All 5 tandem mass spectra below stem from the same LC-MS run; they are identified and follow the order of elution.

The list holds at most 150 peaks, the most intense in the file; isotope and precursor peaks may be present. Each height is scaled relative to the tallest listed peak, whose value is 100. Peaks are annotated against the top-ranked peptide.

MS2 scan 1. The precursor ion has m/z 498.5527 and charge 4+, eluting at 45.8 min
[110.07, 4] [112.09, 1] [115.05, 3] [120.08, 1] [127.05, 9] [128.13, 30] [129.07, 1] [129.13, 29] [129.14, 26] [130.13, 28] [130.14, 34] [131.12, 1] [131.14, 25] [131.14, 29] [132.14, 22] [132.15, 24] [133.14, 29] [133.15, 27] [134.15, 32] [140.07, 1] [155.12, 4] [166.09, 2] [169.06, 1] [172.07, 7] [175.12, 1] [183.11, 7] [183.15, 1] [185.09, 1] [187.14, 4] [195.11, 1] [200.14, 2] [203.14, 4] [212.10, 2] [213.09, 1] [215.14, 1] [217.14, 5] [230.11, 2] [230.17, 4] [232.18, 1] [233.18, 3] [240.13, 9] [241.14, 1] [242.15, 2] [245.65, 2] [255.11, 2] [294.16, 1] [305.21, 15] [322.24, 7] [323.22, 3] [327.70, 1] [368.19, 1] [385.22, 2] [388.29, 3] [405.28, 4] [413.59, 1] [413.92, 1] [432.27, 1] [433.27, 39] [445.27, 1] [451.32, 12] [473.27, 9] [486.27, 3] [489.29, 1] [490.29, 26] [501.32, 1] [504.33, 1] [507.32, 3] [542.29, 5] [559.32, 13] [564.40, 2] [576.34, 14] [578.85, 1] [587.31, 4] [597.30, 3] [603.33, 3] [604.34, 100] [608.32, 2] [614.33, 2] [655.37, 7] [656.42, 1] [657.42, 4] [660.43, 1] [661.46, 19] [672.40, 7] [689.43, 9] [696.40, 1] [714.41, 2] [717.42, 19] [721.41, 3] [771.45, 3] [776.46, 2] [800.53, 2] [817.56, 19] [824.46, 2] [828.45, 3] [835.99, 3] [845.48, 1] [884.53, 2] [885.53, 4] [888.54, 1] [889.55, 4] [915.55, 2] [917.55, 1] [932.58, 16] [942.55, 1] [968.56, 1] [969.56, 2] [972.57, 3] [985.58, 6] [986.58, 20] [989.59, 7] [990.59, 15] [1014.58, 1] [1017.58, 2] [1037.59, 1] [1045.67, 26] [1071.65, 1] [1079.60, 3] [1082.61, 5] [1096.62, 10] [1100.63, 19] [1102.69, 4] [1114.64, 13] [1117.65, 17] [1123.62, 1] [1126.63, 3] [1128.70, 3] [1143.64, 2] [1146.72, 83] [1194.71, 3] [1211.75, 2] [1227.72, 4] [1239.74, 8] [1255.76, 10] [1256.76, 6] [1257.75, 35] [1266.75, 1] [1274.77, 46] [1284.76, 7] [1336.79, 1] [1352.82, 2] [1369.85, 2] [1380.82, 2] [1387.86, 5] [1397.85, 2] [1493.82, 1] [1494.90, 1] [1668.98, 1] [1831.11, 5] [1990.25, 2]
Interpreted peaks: y1 +K[TMTpro] (451.32); y2 +I (564.40); y3 +P (661.46); y4 +R (817.56); y5 +D (932.58); y6 +L (1045.67); y7 +T (1146.72); y8 +Q (1274.77); y9 +I (1387.86); b1 +[TMTpro]-Q (433.27); b2 +G (490.29); b3 +N (604.34); b4 +I (717.42); b5 +Q (845.48); y4-NH3 (800.53); y5-NH3 (915.55); y7-H2O (1128.70); y8-NH3 (1257.75); y9-H2O (1369.85); y11-NH3²⁺ (771.45); b2-NH3 (473.27); b3-NH3 (587.31); b5-NH3 (828.45); a1 (405.28); a3 (576.34); a4 (689.43); internal-GN (172.07); internal-TL-CO (187.14); internal-QT-H2O (212.10); internal-TL (215.14); internal-QT (230.11); internal-IQ (242.15); internal-LDR (385.22); internal-TLDR (486.27); immonium R-NH3 (112.09); cleaved tag (305.21); reporter (128.13); reporter (129.13); reporter (129.14); reporter (130.13); reporter (130.14); reporter (131.14); reporter (131.14); reporter (132.14); reporter (132.15); reporter (133.14); reporter (133.15); reporter (134.15)
Best match: [TMTpro]-QGNIQTLDRPIK[TMTpro] [99%]
Precursor mass error: -0.2 ppm

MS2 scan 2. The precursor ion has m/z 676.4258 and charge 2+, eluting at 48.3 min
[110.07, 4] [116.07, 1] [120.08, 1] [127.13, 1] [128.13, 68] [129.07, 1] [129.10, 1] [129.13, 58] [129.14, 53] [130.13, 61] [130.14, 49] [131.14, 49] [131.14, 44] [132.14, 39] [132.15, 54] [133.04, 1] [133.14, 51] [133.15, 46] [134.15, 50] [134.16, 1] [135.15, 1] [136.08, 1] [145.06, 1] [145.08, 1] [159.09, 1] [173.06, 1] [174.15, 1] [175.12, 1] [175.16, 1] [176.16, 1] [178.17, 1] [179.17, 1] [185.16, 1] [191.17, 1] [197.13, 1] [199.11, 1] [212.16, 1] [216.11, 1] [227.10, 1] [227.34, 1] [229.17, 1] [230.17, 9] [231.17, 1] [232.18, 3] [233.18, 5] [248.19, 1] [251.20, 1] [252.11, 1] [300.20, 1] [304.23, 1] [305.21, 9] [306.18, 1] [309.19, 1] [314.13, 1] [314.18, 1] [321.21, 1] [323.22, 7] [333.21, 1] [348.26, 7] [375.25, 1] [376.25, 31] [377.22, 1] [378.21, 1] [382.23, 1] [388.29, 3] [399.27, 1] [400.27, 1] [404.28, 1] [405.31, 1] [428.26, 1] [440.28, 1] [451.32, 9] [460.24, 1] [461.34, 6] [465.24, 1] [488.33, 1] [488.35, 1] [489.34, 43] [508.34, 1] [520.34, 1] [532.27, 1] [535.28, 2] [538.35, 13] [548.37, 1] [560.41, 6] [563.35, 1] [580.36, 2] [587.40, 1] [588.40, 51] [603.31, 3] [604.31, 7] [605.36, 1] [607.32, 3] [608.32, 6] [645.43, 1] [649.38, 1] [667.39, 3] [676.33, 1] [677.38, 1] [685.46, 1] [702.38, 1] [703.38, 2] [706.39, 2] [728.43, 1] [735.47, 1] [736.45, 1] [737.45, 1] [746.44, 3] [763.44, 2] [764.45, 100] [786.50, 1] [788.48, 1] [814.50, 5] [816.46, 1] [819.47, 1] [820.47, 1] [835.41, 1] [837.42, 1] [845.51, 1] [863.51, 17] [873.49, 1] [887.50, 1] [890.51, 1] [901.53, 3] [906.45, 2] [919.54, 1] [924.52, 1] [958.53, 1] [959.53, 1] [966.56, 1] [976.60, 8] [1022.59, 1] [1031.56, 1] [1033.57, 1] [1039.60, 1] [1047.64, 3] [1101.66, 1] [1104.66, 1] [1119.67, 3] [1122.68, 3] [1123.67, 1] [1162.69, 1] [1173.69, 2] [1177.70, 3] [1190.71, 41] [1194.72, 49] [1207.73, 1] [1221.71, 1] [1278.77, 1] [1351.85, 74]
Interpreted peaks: y1 +K[TMTpro] (451.32); y2 +S (538.35); y3 +E (667.39); y4 +P (764.45); y5 +V (863.51); y6 +I (976.60); b1 +[TMTpro]-A (376.25); b2 +I (489.34); b3 +V (588.40); b4 +P (685.46); b5 +E (814.50); b6 +S (901.53); y2-H2O (520.34); y3-H2O (649.38); y4-H2O (746.44); y5-H2O (845.51); a1 (348.26); a2 (461.34); a3 (560.41); a5 (786.50); prec (1351.85); internal-VP (197.13); internal-PE-CO (199.11); internal-PE (227.10); internal-PES (314.13); cleaved tag (305.21); reporter (127.13); reporter (128.13); reporter (129.13); reporter (129.14); reporter (130.13); reporter (130.14); reporter (131.14); reporter (131.14); reporter (132.14); reporter (132.15); reporter (133.14); reporter (133.15); reporter (134.15); reporter (134.16); reporter (135.15)
Best match: [TMTpro]-AIVPESK[TMTpro] [99%]
Precursor mass error: +0.2 ppm

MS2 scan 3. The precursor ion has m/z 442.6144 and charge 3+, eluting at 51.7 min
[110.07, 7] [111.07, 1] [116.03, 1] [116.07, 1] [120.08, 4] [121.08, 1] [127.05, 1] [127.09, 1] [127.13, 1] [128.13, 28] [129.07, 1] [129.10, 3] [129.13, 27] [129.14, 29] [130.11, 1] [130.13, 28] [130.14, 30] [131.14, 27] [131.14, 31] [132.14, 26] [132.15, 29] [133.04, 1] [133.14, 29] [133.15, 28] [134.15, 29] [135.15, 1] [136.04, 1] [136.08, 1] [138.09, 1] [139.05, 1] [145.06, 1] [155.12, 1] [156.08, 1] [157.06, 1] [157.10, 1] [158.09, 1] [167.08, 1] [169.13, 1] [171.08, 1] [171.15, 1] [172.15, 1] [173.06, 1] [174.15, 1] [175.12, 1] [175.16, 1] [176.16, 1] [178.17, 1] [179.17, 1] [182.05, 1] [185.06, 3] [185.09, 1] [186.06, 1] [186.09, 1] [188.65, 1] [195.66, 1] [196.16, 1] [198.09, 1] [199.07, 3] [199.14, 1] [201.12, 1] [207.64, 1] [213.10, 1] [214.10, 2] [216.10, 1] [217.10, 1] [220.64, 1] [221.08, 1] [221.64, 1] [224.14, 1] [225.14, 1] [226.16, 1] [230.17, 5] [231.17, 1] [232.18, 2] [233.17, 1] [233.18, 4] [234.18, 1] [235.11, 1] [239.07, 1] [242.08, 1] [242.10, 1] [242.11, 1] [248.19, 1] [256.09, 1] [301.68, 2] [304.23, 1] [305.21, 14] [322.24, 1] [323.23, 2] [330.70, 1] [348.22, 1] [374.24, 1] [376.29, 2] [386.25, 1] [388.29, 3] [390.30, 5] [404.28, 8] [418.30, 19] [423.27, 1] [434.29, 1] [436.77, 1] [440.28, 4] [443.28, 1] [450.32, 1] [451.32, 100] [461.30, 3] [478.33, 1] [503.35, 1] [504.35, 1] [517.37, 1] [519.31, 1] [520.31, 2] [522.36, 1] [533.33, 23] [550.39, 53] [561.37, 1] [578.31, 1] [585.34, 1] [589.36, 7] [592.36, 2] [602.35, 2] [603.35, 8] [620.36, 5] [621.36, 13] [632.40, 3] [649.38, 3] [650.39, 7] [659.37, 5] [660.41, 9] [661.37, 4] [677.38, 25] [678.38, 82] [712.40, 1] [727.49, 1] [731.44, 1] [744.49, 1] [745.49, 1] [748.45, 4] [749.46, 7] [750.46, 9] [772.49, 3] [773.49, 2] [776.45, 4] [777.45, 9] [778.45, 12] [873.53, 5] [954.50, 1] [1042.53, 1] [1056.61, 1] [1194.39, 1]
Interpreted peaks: y1 +K[TMTpro] (451.32); y1²⁺ (226.16); y2 +V (550.39); b1 +[TMTpro]-L (418.30); b2 +D (533.33); b3 +S (620.36); b4 +G (677.38); b5 +V (776.45); y1-NH3 (434.29); b3-H2O (602.35); b4-H2O (659.37); a1 (390.30); a3 (592.36); a4 (649.38); a5 (748.45); internal-SG-H2O (127.05); internal-GV-CO (129.10); internal-SG (145.06); internal-GV (157.10); internal-VV-CO (171.15); internal-VV (199.14); cleaved tag (305.21); reporter (127.13); reporter (128.13); reporter (129.13); reporter (129.14); reporter (130.13); reporter (130.14); reporter (131.14); reporter (131.14); reporter (132.14); reporter (132.15); reporter (133.14); reporter (133.15); reporter (134.15); reporter (135.15); internal-GV-CO isotope (130.11)
Best match: [TMTpro]-LDSGVVK[TMTpro] [98%]
Precursor mass error: +0.2 ppm

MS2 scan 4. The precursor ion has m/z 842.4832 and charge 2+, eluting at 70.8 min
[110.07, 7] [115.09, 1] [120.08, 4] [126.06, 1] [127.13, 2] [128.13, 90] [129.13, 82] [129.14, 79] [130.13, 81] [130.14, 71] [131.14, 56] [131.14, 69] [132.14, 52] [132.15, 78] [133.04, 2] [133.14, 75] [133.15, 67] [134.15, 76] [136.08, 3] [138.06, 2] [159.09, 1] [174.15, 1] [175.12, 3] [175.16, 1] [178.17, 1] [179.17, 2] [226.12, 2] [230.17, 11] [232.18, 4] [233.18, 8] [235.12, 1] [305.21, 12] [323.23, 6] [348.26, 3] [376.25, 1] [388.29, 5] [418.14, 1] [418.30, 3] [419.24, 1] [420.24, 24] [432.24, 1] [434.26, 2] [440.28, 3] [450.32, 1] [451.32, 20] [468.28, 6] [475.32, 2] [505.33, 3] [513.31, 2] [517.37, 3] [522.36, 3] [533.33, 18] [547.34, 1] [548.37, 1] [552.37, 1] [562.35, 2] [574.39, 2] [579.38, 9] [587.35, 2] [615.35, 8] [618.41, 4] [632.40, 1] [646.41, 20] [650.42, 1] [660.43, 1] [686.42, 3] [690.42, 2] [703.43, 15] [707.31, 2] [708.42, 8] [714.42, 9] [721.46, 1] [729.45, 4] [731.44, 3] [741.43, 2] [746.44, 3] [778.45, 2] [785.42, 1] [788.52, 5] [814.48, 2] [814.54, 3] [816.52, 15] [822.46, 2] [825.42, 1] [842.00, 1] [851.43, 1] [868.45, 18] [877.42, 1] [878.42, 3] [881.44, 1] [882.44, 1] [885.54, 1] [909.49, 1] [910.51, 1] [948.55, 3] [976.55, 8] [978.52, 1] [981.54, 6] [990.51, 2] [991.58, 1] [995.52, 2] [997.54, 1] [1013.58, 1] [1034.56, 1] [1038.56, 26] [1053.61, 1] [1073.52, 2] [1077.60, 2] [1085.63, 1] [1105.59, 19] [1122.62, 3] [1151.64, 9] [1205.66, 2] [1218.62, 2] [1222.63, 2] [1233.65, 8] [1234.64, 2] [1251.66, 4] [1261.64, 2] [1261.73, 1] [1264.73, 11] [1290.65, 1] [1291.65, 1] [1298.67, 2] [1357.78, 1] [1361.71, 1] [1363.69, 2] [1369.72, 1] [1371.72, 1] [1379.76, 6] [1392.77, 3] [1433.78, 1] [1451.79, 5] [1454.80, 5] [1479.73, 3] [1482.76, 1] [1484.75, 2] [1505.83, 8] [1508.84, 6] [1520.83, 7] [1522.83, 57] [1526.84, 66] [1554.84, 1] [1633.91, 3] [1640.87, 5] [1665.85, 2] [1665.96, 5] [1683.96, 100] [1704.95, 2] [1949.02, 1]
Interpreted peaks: y1 +K[TMTpro] (451.32); y2 +Q (579.38); y3 +E (708.42); y4 +C[Carbamidomethyl] (868.45); y5 +L (981.54); y6 +G (1038.56); y7 +L (1151.64); y8 +L (1264.73); b1 +[TMTpro]-D (420.24); b2 +L (533.33); b3 +L (646.41); b4 +G (703.43); b5 +L (816.52); b6 +C[Carbamidomethyl] (976.55); b7 +E (1105.59); b8 +Q (1233.65); y2-NH3 (562.35); y3-H2O (690.42); y4-NH3 (851.43); a2 (505.33); a3 (618.41); a5 (788.52); a6 (948.55); a7 (1077.60); a8 (1205.66); prec (1683.96); internal-C[Carbamidomethyl]EQ (418.14); immonium C(cam) (133.04); cleaved tag (305.21); reporter (127.13); reporter (128.13); reporter (129.13); reporter (129.14); reporter (130.13); reporter (130.14); reporter (131.14); reporter (131.14); reporter (132.14); reporter (132.15); reporter (133.14); reporter (133.15); reporter (134.15); b8 isotope (1234.64)
Best match: [TMTpro]-DLLGLC[Carbamidomethyl]EQK[TMTpro] [99%]
Precursor mass error: -0.2 ppm

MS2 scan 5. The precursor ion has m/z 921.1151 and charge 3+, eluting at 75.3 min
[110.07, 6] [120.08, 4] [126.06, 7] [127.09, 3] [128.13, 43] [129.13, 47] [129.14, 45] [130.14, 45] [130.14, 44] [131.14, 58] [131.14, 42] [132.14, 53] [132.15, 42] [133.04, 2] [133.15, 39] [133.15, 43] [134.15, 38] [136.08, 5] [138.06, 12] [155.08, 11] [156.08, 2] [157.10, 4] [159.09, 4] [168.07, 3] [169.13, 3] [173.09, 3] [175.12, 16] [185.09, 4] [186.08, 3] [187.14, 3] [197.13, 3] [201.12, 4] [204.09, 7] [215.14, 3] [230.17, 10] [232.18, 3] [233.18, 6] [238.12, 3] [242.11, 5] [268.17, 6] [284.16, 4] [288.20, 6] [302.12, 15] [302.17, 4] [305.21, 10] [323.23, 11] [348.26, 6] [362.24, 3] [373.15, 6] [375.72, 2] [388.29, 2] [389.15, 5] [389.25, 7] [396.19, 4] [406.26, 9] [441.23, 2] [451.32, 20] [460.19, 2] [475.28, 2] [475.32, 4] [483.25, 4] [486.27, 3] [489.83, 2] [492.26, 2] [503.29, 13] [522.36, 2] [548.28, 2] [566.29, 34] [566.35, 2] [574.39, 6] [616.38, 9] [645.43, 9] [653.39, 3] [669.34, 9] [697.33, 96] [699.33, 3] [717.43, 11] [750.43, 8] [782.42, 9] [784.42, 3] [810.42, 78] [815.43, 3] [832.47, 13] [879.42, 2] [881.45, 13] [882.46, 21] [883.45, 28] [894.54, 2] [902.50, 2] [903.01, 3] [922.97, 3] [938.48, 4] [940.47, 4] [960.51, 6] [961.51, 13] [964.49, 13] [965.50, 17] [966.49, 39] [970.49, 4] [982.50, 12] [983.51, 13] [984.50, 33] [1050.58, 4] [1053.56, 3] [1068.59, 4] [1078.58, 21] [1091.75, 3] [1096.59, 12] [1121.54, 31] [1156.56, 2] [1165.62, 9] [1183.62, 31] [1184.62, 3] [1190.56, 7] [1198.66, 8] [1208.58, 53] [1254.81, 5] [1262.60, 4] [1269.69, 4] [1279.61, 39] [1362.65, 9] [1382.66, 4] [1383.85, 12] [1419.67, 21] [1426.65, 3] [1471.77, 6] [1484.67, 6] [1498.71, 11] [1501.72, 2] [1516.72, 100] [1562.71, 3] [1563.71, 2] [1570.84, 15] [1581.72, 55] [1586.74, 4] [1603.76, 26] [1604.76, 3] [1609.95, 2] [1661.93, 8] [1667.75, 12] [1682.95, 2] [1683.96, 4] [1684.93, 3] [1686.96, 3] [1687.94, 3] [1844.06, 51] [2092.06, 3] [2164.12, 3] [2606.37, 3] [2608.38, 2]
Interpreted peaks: y1 +R (175.12); y2 +L (288.20); y3 +T (389.25); y4 +N (503.29); y5 +L (616.38); y6 +T (717.43); y8 +EN (960.51); b1 +[TMTpro]-T (406.26); b2 +C[Carbamidomethyl] (566.29); b3 +M (697.33); b4 +I (810.42); b5 +A (881.45); b6 +T (982.50); y4-NH3 (486.27); y10-NH3 (1190.56); b2-H2O (548.28); b6-H2O (964.49); a3 (669.34); a4 (782.42); internal-SPG (242.11); internal-PGM[Oxidation] (302.12); internal-TIS (302.17); internal-PGM[Oxidation]A (373.15); internal-SPGM[Oxidation] (389.15); internal-PGM[Oxidation]AS (460.19); immonium C(cam) (133.04); cleaved tag (305.21); reporter (128.13); reporter (129.13); reporter (129.14); reporter (130.14); reporter (130.14); reporter (131.14); reporter (131.14); reporter (132.14); reporter (132.15); reporter (133.15); reporter (133.15); reporter (134.15); b6 isotope (983.51)
Best match: [TMTpro]-TC[Carbamidomethyl]MIATISPGM[Oxidation]ASC[Carbamidomethyl]ENTLNTLR [99%]
Precursor mass error: -0.2 ppm

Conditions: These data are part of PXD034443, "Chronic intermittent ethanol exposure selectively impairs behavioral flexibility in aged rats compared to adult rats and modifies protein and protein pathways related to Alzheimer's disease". Sample from Rattus norvegicus. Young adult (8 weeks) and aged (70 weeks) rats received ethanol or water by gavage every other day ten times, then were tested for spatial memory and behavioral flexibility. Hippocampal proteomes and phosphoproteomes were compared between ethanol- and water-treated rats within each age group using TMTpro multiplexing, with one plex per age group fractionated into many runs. Experimental condition: material: hippocampus; time: aged (70 weeks old at start); tmt mix: ethanol gavage and water gavage rats; fraction: 6. Peptides were produced with trypsin as the protease. Instrument: Q Exactive HF.